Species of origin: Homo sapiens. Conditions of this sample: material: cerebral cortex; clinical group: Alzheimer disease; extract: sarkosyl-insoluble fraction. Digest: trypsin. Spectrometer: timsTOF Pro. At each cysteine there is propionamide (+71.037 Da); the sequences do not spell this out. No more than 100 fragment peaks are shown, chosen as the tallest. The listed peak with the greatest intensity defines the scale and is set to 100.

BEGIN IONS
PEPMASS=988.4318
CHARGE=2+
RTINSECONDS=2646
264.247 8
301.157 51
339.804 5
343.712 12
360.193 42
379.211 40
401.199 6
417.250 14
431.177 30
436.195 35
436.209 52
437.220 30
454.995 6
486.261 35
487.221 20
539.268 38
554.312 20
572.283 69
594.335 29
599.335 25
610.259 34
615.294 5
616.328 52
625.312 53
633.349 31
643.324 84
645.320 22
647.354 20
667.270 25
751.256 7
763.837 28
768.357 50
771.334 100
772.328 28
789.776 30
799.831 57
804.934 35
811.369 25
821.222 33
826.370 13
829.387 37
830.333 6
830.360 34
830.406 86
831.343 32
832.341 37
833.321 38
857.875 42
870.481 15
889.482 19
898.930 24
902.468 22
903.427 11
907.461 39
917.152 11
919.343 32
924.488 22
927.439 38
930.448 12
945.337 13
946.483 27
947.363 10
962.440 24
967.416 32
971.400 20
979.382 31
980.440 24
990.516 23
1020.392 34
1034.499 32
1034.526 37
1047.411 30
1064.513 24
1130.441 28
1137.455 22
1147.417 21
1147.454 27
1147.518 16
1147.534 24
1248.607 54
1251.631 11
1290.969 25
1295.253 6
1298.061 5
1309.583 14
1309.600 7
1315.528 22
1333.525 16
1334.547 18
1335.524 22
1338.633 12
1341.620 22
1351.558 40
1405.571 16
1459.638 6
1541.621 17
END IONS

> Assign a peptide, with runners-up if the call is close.
YTIGHAWTTDYGCSDSK
Match probability: 99%
Other possibilities: n/a

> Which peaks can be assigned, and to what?
* 360.19 = b_3-H2O
* 379.21 = int. IGHA
* 436.21 = y_4
* 572.28 = b_5
* 610.26 = y_5
* 625.31 = b_6-H2O
* 643.32 = b_6
* 667.27 = y_6
* 771.33 = y_13++
* 799.83 = y_14++
* 829.39 = b_7
* 830.33 = y_7
* 930.45 = b_8
* 1130.44 = y_10-NH3
* 1147.45 = y_10
* 1309.58 = b_11
* 1315.53 = y_11-H2O
* 1333.53 = y_11
* 1541.62 = y_13

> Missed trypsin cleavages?
Missed cleavages: none.

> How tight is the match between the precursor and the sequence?
The error is +3.7 ppm, given a calculated m/z of 988.4282.

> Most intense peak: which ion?
m/z 771.334 is labelled y_13++, which refers to the last 13 residues (HAWTTDYGCSDSK), charge 2+.